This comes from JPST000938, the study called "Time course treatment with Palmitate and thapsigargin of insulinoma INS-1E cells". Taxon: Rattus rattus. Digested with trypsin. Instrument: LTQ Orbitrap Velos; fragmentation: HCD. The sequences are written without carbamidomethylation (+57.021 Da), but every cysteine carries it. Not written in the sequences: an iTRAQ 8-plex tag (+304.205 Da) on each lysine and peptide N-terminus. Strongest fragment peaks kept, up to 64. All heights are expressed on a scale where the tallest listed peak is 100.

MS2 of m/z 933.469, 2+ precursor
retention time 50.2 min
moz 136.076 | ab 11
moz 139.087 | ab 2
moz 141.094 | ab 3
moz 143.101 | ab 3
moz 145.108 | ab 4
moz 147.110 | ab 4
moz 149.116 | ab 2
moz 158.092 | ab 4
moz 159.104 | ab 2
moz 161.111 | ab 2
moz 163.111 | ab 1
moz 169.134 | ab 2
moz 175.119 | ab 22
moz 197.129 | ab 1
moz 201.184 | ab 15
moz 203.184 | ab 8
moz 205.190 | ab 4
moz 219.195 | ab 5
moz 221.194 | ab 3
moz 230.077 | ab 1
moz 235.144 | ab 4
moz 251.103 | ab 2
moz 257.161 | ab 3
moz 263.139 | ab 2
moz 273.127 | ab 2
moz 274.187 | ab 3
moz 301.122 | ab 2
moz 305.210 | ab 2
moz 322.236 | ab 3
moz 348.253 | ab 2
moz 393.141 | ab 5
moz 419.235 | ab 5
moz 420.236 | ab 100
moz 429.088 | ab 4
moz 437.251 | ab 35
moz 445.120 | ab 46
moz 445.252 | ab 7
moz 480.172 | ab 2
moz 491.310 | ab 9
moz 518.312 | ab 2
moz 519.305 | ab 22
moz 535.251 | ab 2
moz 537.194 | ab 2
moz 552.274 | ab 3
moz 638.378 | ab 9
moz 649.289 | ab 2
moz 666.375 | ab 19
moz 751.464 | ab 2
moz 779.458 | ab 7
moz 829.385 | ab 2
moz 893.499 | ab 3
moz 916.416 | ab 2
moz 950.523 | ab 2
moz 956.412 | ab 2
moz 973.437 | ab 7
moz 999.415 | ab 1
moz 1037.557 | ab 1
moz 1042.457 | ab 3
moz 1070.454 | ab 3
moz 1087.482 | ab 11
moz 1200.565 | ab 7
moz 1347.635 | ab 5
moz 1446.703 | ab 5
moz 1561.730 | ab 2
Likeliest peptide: DVFLNGSYNDYVR
Certainty: firm, 99%
Monoisotopic mass: 1864.9262 Da; Matched intensity: 71%; Bonds covered: 11 of 12; Measured neutral mass: 1864.923 Da
Peak assignments: 420.236 is b1, 437.251 is y3, 519.305 is b2, 175.119 is y1, 666.375 is b3, 136.076 is Y immonium, 1087.482 is y9, 638.378 is a3, 491.310 is a2, 973.437 is y8, 1200.565 is y10, 779.458 is b4, 1347.635 is y11, 419.235 is y3-H2O, 393.141 is internal-YND, 1446.703 is y12, 235.144 is internal-YV-CO, 158.092 is y1-NH3, 257.161 is y2-NH3, 893.499 is b5, 1070.454 is y9-NH3, 274.187 is y2, 552.274 is y4, 305.210 is intact tag, 916.416 is y7, 751.464 is a4, 649.289 is y5-NH3, 263.139 is internal-YV, 950.523 is b6, 956.412 is y8-NH3, 829.385 is y6, 535.251 is y4-NH3, 480.172 is internal-SYND, 251.103 is internal-SY, 1037.557 is b7, 230.077 is internal-ND